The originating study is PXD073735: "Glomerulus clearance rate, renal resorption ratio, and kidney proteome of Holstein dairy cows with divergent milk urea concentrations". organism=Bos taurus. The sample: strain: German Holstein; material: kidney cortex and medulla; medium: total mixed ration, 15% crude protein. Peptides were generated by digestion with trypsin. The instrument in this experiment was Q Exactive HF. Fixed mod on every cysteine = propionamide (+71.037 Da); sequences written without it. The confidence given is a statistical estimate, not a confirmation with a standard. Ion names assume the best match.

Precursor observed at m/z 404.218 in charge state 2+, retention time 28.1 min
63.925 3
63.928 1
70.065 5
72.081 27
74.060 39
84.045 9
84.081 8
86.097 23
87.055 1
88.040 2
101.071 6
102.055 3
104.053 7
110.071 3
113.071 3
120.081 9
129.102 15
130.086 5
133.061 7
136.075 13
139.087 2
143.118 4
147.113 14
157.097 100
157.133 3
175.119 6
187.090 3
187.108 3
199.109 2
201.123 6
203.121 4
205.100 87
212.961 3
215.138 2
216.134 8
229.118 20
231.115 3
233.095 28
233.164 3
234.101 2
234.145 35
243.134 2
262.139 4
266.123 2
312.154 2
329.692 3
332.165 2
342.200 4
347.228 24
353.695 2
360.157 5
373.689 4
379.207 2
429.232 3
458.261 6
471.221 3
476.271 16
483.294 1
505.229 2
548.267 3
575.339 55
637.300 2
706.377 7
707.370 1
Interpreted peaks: {"imm V": 72.08, "a1": 74.06, "imm E-H2O": 84.05, "imm K-NH3": 84.08, "imm L/I": 86.10, "imm E": 102.06, "imm M": 104.05, "y1-H2O": 129.10, "y1-NH3": 130.09, "y1": 147.11, "int. IS": 201.12, "int. MV-CO": 203.12, "a2": 205.10, "int. EI-CO": 215.14, "y2-H2O": 216.13, "int. VE": 229.12, "int. MV": 231.12, "b2": 233.10, "b2 M+1": 234.10, "y2": 234.15, "int. EI": 243.13, "b3": 332.17, "int. VEI": 342.20, "y3": 347.23, "y6++": 353.70, "int. MVE": 360.16, "int. VEIS": 429.23, "y4-H2O": 458.26, "y4": 476.27, "y5": 575.34, "y6": 706.38}
Plausible peptides: {"TMVEISK": "confident, 99%"}
Mods: none; Molecular formula: C34H62N8O12S